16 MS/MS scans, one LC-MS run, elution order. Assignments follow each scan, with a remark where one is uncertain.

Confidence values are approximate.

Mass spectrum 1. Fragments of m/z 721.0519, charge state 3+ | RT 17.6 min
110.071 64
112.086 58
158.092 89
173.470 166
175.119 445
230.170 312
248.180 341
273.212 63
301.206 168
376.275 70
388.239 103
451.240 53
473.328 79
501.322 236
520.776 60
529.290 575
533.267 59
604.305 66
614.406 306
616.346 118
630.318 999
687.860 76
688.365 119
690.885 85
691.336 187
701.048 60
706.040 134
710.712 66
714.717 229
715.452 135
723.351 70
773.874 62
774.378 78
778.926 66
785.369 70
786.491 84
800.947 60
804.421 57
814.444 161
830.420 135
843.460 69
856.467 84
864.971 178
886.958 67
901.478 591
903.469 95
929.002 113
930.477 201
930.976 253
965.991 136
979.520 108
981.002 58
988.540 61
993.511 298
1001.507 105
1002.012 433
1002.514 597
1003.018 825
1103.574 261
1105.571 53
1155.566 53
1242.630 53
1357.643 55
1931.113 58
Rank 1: [TMT6plex]-ASILTADSDRPLSATQER via the M+1 peak
How sure: confident
Modified residues: a TMT 6/10/11-plex tag on the N-terminus; Taxon: Chaetomium thermophilum
Assignments: 112.086 Imm-R-17, 158.092 y1-17, 175.119 y1, 230.170 intact tag, 273.212 a1, 301.206 b1, 388.239 b2, 451.240 y8^2, 473.328 a3, 501.322 b3, 520.776 y9-17^2, 529.290 y9^2, 533.267 y4, 604.305 y5, 614.406 b4, 630.318 y11^2, 691.336 y6, 714.717 precursor-18^3, 715.452 b5, 723.351 y13^2, 773.874 y14^2, 774.378 y14^2+i, 778.926 b13^2, 786.491 b6, 804.421 y7, 814.444 b14^2, 830.420 y15^2, 864.971 b15^2, 886.958 y16^2, 901.478 y8, 929.002 b16^2, 930.477 y17^2, 930.976 y17^2+i, 993.511 b17^2, 1103.574 b9, 1155.566 y10-17, 1357.643 y12-17

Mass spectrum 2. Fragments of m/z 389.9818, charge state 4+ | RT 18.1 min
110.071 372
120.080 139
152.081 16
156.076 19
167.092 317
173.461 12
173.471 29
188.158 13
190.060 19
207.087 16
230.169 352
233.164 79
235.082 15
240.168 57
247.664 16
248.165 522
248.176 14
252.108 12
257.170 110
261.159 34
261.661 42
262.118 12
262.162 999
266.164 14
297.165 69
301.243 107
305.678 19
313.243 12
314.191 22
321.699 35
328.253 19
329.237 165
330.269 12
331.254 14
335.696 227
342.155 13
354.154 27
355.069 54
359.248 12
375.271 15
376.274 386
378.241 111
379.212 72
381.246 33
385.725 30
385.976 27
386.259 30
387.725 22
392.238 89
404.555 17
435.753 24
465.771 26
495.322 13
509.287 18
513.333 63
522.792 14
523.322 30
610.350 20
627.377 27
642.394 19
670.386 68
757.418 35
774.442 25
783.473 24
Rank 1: [TMT6plex]-VH[Carbamidomethyl]FIFNHK[TMT6plex]
How sure: leaning
Assignments: 110.071 Imm-H, 120.080 Imm-F, 230.169 intact tag, 233.164 int. FI-28, 252.108 int. NH, 257.170 y2^2, 261.159 int. FI, 262.118 int. FN, 262.162 b2^2, 301.243 a1, 305.678 y3-17^2, 314.191 y3^2, 329.237 b1, 335.696 b3^2, 342.155 int. H[Carbamidomethyl]F, 359.248 y1-17, 376.274 y1, 379.212 y4-17^2, 385.725 precursor-17^4, 385.976 precursor-17^4+i, 387.725 y4^2, 392.238 b4^2, 435.753 y5-17^2, 465.771 b5^2, 495.322 a2, 509.287 y6-17^2, 513.333 y2, 522.792 b6^2, 523.322 b2, 610.350 y3-17, 627.377 y3, 642.394 a3, 670.386 b3, 757.418 y4-17, 774.442 y4, 783.473 b4

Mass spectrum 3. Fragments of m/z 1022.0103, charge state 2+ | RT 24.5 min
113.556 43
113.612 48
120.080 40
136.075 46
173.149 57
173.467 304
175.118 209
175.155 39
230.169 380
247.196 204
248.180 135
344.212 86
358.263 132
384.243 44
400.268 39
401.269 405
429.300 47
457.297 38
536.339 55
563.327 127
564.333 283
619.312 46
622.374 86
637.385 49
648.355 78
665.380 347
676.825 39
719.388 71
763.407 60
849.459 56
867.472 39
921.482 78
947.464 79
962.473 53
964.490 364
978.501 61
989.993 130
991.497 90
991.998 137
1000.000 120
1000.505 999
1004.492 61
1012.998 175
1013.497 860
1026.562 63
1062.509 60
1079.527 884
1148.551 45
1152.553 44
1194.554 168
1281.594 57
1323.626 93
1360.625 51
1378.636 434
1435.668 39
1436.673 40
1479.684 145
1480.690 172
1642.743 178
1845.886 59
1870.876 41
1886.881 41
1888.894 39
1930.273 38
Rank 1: [TMT6plex]-NLFDENYNLASTQQR via the M+1 peak
How sure: leaning
Assignments: 120.080 Imm-F, 136.075 Imm-Y, 175.118 y1, 230.169 intact tag, 344.212 b1, 429.300 a2, 457.297 b2, 619.312 y5, 719.388 b4, 962.473 b6, 1012.998 precursor-17^2, 1013.497 precursor-17^2+i, 1323.626 y11

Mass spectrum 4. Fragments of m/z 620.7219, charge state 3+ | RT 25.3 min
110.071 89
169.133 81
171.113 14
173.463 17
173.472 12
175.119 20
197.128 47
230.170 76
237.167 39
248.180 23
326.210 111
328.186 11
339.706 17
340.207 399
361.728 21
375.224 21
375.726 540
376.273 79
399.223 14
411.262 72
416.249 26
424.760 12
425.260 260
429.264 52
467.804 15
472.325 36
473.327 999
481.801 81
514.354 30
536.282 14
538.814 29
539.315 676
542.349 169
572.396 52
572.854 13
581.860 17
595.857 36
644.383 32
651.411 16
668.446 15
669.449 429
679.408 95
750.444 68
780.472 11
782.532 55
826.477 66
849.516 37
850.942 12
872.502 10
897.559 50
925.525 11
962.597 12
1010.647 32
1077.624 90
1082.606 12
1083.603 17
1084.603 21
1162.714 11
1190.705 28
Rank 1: [TMT6plex]-AQIHAVLDLPVPK[TMT6plex] via the M+1 peak
How sure: confident
Modified residues: a TMT 6/10/11-plex tag on the N-terminus and a TMT 6/10/11-plex tag on K13; Taxon: Chaetomium thermophilum
Assignments: 110.071 Imm-H, 169.133 int. PV-28, 171.113 int. AV, 197.128 int. PV, 230.170 intact tag, 237.167 y2^2, 328.186 int. VLD, 340.207 b4^2, 375.726 b5^2, 376.273 y1, 399.223 int. AVLD, 425.260 b6^2, 429.264 b2, 473.327 y2, 481.801 b7^2, 514.354 a3, 539.315 b8^2, 542.349 b3, 572.396 y3, 595.857 b9^2, 644.383 b10^2, 651.411 a4, 669.449 y4, 679.408 b4, 750.444 b5, 782.532 y5, 849.516 b6, 897.559 y6, 962.597 b7, 1010.647 y7, 1077.624 b8, 1162.714 a9, 1190.705 b9

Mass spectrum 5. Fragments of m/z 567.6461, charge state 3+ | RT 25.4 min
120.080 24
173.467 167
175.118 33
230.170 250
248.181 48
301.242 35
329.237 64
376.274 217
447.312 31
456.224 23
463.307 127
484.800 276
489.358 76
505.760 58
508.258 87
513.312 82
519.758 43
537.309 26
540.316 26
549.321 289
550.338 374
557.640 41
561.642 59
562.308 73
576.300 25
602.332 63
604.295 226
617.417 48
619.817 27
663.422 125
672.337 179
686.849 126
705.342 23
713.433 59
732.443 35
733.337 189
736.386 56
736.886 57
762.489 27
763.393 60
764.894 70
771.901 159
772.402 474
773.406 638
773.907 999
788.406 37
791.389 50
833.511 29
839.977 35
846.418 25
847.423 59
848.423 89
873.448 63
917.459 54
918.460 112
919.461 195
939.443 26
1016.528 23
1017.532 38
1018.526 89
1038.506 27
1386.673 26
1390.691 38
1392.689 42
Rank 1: no confident match

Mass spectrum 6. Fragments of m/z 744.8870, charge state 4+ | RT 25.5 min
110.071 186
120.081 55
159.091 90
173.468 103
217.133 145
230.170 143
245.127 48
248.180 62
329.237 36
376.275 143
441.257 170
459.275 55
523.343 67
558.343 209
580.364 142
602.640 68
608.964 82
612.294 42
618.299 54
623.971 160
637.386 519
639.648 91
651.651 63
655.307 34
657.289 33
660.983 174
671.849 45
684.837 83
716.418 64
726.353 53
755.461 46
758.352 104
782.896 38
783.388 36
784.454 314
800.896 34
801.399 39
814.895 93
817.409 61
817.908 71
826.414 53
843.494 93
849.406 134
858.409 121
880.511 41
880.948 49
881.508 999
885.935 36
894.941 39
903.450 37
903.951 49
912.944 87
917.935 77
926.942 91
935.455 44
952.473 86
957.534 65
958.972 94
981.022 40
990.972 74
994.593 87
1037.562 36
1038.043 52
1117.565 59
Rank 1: [TMT6plex]-AGTVWVNC[Carbamidomethyl]HNM[Oxidation]LSHQLPFGGFK[TMT6plex] via the M+2 peak
How sure: confident
Modified residues: a TMT 6/10/11-plex tag on the N-terminus, carbamidomethylation on C8, oxidation on M11 and a TMT 6/10/11-plex tag on K22; Taxon: Chaetomium thermophilum
Assignments: 110.071 Imm-H, 120.081 Imm-F, 159.091 Imm-W, 217.133 int. PF-28, 230.170 intact tag, 245.127 int. PF, 376.275 y1, 441.257 y6^2, 459.275 b3, 523.343 y2, 558.343 b4, 580.364 y3, 618.299 b14^3, 637.386 y4, 660.983 b15^3, 684.837 b10^2, 758.352 b11^2, 784.454 y5, 814.895 b12^2, 843.494 b6, 849.406 b13-18^2, 858.409 b13^2, 881.508 y6, 917.935 b14-18^2, 926.942 b14^2, 957.534 b7, 990.972 b15^2, 994.593 y7, 1117.565 b8

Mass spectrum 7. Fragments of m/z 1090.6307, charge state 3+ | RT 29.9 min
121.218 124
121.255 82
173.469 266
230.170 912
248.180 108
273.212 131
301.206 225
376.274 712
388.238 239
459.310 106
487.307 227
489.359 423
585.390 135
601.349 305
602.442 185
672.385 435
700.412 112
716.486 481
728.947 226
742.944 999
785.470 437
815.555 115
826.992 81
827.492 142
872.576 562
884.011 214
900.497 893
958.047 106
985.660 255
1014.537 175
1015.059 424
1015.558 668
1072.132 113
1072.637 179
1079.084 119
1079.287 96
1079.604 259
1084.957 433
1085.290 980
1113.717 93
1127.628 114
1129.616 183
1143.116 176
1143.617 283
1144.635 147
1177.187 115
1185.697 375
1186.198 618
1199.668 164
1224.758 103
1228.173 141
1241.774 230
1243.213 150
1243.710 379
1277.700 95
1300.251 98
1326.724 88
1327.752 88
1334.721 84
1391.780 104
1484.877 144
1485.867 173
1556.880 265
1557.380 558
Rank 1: [TMT6plex]-ASVNALN[Deamidated]NLK[TMT6plex]PANFDQQLGVNIIK[TMT6plex]
How sure: confident
Modified residues: a TMT 6/10/11-plex tag on the N-terminus, deamidation on N7, a TMT 6/10/11-plex tag on K10 and a TMT 6/10/11-plex tag on K24; Taxon: Chaetomium thermophilum
Assignments: 230.170 intact tag, 273.212 a1, 301.206 b1, 376.274 y1, 388.238 b2, 459.310 a3, 487.307 b3, 489.359 y2, 585.390 int. NLK[TMT6plex], 601.349 b4, 602.442 y3, 672.385 b5, 700.412 int. N[Deamidated]NLK[TMT6plex], 716.486 y4, 742.944 b10^2, 785.470 b6, 815.555 y5, 826.992 b12^2, 827.492 b12^2+i, 872.576 y6, 884.011 b13^2, 900.497 b7, 985.660 y7, 1014.537 b8, 1015.059 b15^2, 1015.558 b15^2+i, 1072.132 y15^2, 1072.637 y15^2+i, 1079.084 b16^2, 1084.957 precursor-17^3, 1085.290 precursor-17^3+i, 1113.717 y8, 1127.628 b9, 1143.116 b17^2, 1143.617 b17^2+i, 1177.187 y17-17^2, 1185.697 y17^2, 1186.198 y17^2+i, 1199.668 b18^2, 1224.758 y9-17, 1228.173 b19^2, 1241.774 y9, 1243.213 y18^2, 1243.710 y18^2+i, 1277.700 b20^2, 1334.721 b21^2, 1484.877 b10, 1485.867 y11-18

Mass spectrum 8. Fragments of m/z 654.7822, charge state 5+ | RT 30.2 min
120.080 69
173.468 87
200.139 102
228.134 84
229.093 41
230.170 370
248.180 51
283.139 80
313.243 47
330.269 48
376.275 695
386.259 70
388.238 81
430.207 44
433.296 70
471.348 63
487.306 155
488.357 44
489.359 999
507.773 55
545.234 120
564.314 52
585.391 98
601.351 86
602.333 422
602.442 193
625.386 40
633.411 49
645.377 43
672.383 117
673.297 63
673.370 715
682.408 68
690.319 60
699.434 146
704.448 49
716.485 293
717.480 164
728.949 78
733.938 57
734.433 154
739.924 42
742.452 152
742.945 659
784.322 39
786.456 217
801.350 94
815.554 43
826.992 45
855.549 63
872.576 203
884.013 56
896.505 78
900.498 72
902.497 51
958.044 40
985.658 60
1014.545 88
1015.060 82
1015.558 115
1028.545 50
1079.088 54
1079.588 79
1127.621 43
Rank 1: [TMT6plex]-ASVN[Deamidated]ALNNLK[TMT6plex]PANFDQQLGVNIIK[TMT6plex]
How sure: confident
Modified residues: a TMT 6/10/11-plex tag on the N-terminus, deamidation on N4, a TMT 6/10/11-plex tag on K10 and a TMT 6/10/11-plex tag on K24; Taxon: Chaetomium thermophilum
Assignments: 120.080 Imm-F, 200.139 int. LN-28, 228.134 int. LN, 229.093 int. NN, 230.170 intact tag, 283.139 int. PAN, 376.275 y1, 388.238 b2, 430.207 int. PANF, 471.348 y2-18, 487.306 b3, 489.359 y2, 545.234 int. PANFD, 585.391 int. NLK[TMT6plex], 602.333 b4, 602.442 y3, 645.377 a5, 673.297 int. PANFDQ, 673.370 b5, 699.434 int. NNLK[TMT6plex], 716.485 y4, 733.938 b10-18^2, 734.433 b10-17^2, 742.945 b10^2, 786.456 b6, 815.554 y5, 826.992 b12^2, 855.549 y6-17, 872.576 y6, 884.013 b13^2, 900.498 b7, 985.658 y7, 1014.545 b8, 1015.060 b15^2, 1015.558 b15^2+i, 1079.088 b16^2, 1079.588 b16^2+i, 1127.621 b9

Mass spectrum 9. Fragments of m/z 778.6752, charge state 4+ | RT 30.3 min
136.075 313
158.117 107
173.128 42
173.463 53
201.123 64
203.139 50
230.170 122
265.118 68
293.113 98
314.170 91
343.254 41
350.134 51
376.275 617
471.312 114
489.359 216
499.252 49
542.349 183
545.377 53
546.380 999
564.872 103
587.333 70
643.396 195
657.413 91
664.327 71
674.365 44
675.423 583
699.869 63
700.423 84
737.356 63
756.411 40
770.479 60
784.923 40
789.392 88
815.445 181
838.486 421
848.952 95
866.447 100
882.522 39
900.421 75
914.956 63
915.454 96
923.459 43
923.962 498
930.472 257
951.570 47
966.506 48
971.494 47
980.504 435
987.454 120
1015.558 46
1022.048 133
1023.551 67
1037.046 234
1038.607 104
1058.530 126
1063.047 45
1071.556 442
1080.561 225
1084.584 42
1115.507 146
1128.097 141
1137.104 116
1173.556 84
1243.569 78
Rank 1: [TMT6plex]-LQATGDDQN[Deamidated]SNK[TMT6plex]DLISLYEGIK[TMT6plex] via the M+1 peak
How sure: leaning
Not ruled out: [TMT6plex]-LQATGDDQNSN[Deamidated]K[TMT6plex]DLISLYEGIK[TMT6plex] via the M+1 peak (doubtful)
Taxon: Chaetomium thermophilum
Assignments (top candidate): 136.075 Imm-Y, 173.128 int. IS-28, 201.123 int. IS, 230.170 intact tag, 265.118 int. YE-28, 293.113 int. YE, 343.254 b1, 350.134 int. YEG, 376.275 y1, 471.312 b2, 489.359 y2, 542.349 b3, 546.380 y3, 587.333 int. NK[TMT6plex]D, 643.396 b4, 657.413 y4-18, 674.365 int. N[Deamidated]SNK[TMT6plex], 675.423 y4, 700.423 b5, 815.445 b6, 838.486 y5, 866.447 b12^2, 914.956 b13-18^2, 915.454 b13-17^2, 923.962 b13^2, 930.472 b7, 951.570 y6, 971.494 b14-18^2, 980.504 b14^2, 1037.046 b15^2, 1038.607 y7, 1058.530 b8, 1071.556 b16-18^2, 1080.561 b16^2, 1128.097 b17-18^2, 1137.104 b17^2, 1173.556 b9, 1243.569 b10-17

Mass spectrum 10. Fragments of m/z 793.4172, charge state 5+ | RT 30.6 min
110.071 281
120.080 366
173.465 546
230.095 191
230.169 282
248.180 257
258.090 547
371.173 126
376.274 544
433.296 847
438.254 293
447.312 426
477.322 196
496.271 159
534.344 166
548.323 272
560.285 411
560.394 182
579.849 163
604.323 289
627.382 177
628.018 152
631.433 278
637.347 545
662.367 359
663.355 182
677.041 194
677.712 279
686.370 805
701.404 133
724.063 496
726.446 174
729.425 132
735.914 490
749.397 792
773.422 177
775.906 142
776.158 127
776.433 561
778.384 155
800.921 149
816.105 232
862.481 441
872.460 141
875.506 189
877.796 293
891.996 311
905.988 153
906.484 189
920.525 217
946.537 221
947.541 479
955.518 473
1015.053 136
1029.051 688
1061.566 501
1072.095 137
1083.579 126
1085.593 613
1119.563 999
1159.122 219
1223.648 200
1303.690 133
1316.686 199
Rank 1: [TMT6plex]-EHHYFGLK[TMT6plex]PENVFIFEQ[Deamidated]GVLPC[Carbamidomethyl]ISNDGK[TMT6plex]
How sure: leaning
Not ruled out: [TMT6plex]-EHHYFGLK[TMT6plex]PENVFIFEQGVLPC[Carbamidomethyl]ISNDGK[TMT6plex] via the M+1 peak (doubtful)
The extra dalton could be deamidation or an isotope peak.
Taxon: Chaetomium thermophilum
Assignments (top candidate): 110.071 Imm-H, 120.080 Imm-F, 230.095 int. PC[Carbamidomethyl]-28, 230.169 intact tag, 258.090 int. PC[Carbamidomethyl], 371.173 int. LPC[Carbamidomethyl], 376.274 y1, 433.296 y2, 496.271 b2, 548.323 y3, 560.285 y8^2, 604.323 b11^3, 637.347 b12^3, 662.367 y4, 686.370 b13^3, 724.063 b14^3, 735.914 b8^2, 749.397 y5, 778.384 b4-18, 816.105 b16^3, 862.481 y6, 905.988 b11^2, 906.484 b11^2+i, 955.518 b12^2, 1029.051 b13^2, 1085.593 b14^2, 1119.563 y8, 1159.122 b15^2, 1223.648 b16^2, 1316.686 b18^2

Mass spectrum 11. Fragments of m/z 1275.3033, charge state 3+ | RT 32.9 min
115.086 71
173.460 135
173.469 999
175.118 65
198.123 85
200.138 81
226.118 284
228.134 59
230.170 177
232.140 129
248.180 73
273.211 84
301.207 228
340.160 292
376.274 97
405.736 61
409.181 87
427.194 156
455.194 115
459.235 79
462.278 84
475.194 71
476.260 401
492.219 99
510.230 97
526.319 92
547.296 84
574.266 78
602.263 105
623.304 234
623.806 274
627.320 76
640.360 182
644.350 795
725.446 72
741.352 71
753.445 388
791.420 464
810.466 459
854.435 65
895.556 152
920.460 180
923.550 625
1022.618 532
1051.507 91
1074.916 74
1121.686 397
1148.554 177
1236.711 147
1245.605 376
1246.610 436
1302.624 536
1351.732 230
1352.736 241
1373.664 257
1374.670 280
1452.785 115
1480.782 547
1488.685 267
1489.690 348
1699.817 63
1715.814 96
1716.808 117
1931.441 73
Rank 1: [TMT6plex]-APQNLGIVVDDEPQNSTVNIDAGPPMEFPAPFGR via the M+2 peak
How sure: fairly confident
Not ruled out: [TMT6plex]-APQNLGIVVDDEPQN[Deamidated]STVNIDAGPPMEFPAPFGR via the M+1 peak (doubtful)
The extra dalton could be deamidation or an isotope peak.
Modified residues: a TMT 6/10/11-plex tag on the N-terminus; Taxon: Chaetomium thermophilum
Assignments (top candidate): 175.118 y1, 198.123 int. PQ-28, 200.138 int. NL-28, 226.118 int. PQ, 228.134 int. NL, 230.170 intact tag, 232.140 y2, 273.211 a1, 301.207 b1, 340.160 int. PQN, 427.194 int. PQNS, 455.194 int. PPME, 459.235 y4-17, 476.260 y4, 526.319 b3, 547.296 y5, 602.263 int. PPMEF, 623.304 y11^2, 623.806 y11^2+i, 627.320 y6-17, 640.360 b4, 644.350 y6, 725.446 a5, 753.445 b5, 791.420 y7, 810.466 b6, 895.556 a7, 920.460 y8, 923.550 b7, 1022.618 b8, 1051.507 y9, 1121.686 b9, 1148.554 y10, 1236.711 b10, 1245.605 y11, 1246.610 y11+i, 1302.624 y12, 1351.732 b11, 1352.736 b11+i, 1373.664 y13, 1374.670 y13+i, 1452.785 a12, 1480.782 b12, 1488.685 y14, 1489.690 y14+i, 1715.814 y16, 1716.808 y16+i

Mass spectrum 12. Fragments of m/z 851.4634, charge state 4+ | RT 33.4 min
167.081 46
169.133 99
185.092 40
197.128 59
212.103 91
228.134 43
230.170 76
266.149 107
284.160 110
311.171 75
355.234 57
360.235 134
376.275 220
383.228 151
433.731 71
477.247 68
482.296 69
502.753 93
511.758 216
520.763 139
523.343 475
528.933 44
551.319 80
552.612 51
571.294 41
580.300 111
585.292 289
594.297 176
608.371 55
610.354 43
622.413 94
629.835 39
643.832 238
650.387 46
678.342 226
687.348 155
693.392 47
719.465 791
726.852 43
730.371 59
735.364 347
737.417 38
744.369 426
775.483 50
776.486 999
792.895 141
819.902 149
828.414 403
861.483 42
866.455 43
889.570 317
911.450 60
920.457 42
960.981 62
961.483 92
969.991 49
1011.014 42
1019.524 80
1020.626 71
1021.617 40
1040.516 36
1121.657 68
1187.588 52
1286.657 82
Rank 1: [TMT6plex]-QLHEESSFVSNPAPSVVVQTM[Oxidation]LGPVFK[TMT6plex] via the M+1 peak
How sure: confident
Modified residues: a TMT 6/10/11-plex tag on the N-terminus, oxidation on M21 and a TMT 6/10/11-plex tag on K27; Taxon: Chaetomium thermophilum
Assignments: 167.081 int. PS-18, 169.133 int. PV-28, 185.092 int. PS, 197.128 int. PV, 212.103 int. NP, 228.134 int. VQ, 230.170 intact tag, 266.149 int. PAP, 284.160 int. PSV, 360.235 y4^2, 376.275 y1, 383.228 int. PSVV, 433.731 b5^2, 477.247 b6^2, 482.296 int. PSVVV, 511.758 b7-18^2, 520.763 b7^2, 523.343 y2, 551.319 int. PAPSVV, 585.292 b8-18^2, 594.297 b8^2, 608.371 b3, 610.354 int. PSVVVQ, 622.413 y3, 643.832 b9^2, 678.342 b10-18^2, 687.348 b10^2, 719.465 y4, 735.364 b11-18^2, 737.417 b4, 744.369 b11^2, 776.486 y5, 792.895 b12^2, 819.902 b13-17^2, 828.414 b13^2, 866.455 b5, 889.570 y6, 911.450 b15-18^2, 920.457 b15^2, 960.981 b16-18^2, 961.483 b16-17^2, 969.991 b16^2, 1011.014 b17-17^2, 1019.524 b17^2, 1040.516 b7, 1187.588 b8, 1286.657 b9

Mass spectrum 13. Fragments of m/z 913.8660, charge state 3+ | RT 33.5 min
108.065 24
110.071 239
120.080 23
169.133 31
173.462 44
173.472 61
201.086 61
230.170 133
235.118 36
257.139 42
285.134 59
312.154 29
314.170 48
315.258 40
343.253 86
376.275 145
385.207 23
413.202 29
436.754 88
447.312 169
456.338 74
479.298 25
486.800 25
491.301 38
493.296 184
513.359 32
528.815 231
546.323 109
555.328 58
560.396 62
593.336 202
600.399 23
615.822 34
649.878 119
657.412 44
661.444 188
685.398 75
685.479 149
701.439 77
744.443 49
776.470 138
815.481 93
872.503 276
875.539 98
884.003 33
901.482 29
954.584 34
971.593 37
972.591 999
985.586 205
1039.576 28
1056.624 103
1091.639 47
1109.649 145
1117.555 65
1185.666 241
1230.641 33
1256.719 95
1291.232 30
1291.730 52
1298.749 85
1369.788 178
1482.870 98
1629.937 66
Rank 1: [TMT6plex]-LLGSGSAGIAELAIFHPVDTIAK[TMT6plex] via the M+1 peak
How sure: confident
Modified residues: a TMT 6/10/11-plex tag on the N-terminus and a TMT 6/10/11-plex tag on K23; Taxon: Chaetomium thermophilum
Assignments: 110.071 Imm-H, 120.080 Imm-F, 201.086 int. AE, 230.170 intact tag, 235.118 int. HP, 257.139 int. FH-28, 285.134 int. FH, 312.154 int. PVD, 314.170 int. IAE, 315.258 a1, 343.253 b1, 376.275 y1, 385.207 int. AELA, 413.202 int. PVDT, 447.312 y2, 456.338 b2, 486.800 y7^2, 513.359 b3, 546.323 y8-18^2, 555.328 y8^2, 560.396 y3, 657.412 b5, 661.444 y4, 685.398 y10^2, 744.443 b6, 776.470 y5, 815.481 b7, 872.503 b8, 875.539 y6, 884.003 b16^2, 954.584 y7-18, 972.591 y7, 985.586 b9, 1039.576 b19^2, 1056.624 b10, 1091.639 y8-18, 1109.649 y8, 1185.666 b11, 1256.719 y9, 1298.749 b12, 1369.788 b13, 1482.870 b14, 1629.937 b15

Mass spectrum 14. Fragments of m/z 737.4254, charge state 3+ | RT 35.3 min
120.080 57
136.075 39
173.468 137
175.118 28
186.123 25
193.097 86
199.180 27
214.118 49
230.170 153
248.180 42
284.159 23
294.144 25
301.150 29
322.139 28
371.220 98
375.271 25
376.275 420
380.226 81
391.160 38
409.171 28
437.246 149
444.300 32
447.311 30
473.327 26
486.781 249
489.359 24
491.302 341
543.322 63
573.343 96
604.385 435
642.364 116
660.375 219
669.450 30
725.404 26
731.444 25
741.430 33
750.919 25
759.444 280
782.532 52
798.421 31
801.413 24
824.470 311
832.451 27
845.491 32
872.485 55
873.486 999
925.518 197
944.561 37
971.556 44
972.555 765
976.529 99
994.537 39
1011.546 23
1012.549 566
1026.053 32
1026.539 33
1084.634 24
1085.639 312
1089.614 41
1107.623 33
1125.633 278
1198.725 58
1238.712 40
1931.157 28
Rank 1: no peptide assigned

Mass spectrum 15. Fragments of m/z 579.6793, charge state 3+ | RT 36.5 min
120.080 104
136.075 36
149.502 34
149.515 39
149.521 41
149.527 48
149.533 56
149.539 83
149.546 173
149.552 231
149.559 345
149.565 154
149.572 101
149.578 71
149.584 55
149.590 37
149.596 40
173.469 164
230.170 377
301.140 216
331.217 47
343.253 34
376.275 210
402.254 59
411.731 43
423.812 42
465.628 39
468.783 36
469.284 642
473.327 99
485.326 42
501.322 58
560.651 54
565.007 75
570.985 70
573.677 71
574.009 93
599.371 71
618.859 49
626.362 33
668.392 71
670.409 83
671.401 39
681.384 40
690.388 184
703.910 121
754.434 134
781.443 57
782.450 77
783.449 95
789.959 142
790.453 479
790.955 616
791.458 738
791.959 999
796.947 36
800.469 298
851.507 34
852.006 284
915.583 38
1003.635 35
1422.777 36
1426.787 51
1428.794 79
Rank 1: unidentified

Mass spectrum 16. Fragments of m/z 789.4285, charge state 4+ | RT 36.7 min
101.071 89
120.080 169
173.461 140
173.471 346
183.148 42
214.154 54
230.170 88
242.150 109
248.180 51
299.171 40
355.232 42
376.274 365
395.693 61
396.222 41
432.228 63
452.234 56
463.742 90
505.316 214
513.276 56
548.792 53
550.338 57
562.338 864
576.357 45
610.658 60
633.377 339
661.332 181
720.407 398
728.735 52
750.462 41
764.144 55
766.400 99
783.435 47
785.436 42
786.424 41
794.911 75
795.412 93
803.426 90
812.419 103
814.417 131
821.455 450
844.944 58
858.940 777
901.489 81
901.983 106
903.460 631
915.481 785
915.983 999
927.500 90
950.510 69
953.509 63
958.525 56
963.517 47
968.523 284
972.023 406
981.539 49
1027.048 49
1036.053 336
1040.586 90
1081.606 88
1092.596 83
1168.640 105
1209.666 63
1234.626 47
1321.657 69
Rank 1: [TMT6plex]-SDTQEIPPHSPIGQLIQLFTSAGEK[TMT6plex] via the M+3 peak
How sure: confident
Modified residues: a TMT 6/10/11-plex tag on the N-terminus and a TMT 6/10/11-plex tag on K25; Taxon: Chaetomium thermophilum
Assignments: 101.071 Imm-Q, 120.080 Imm-F, 214.154 int. QL-28, 230.170 intact tag, 242.150 int. QL, 299.171 int. IGQ, 355.232 int. QLI, 376.274 y1, 396.222 int. PIGQ, 432.228 b2, 505.316 y2, 562.338 y3, 633.377 y4, 661.332 b4, 720.407 y5, 766.400 b12^2, 794.911 b13^2, 795.412 b13^2+i, 821.455 y6, 858.940 b14^2, 903.460 b6, 915.481 b15^2, 915.983 b15^2+i, 950.510 y7-18, 963.517 b16-17^2, 968.523 y7, 972.023 b16^2, 1027.048 b17-18^2, 1036.053 b17^2, 1081.606 y8, 1092.596 b18^2, 1209.666 y9, 1234.626 b9, 1321.657 b10

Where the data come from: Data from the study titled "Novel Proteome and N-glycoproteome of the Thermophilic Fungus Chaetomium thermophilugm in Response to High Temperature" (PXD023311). The sample analysed here came from Thermochaetoides thermophila. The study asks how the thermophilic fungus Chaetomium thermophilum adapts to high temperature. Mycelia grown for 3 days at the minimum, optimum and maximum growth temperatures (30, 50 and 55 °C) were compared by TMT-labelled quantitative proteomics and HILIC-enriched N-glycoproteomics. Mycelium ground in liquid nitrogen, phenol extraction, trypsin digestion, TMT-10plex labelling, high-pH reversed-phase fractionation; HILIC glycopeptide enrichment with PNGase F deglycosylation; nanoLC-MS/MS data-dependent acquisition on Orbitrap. Sample conditions: strain: CGMCC 3.17990; material: mycelium; medium: CCM medium; time: 3 days growth; temperature: 30, 50 and 55 °C mixed in one TMT set; fraction: 17. The protease used was trypsin. Fragmentation by HCD; spectra measured on Q Exactive Plus.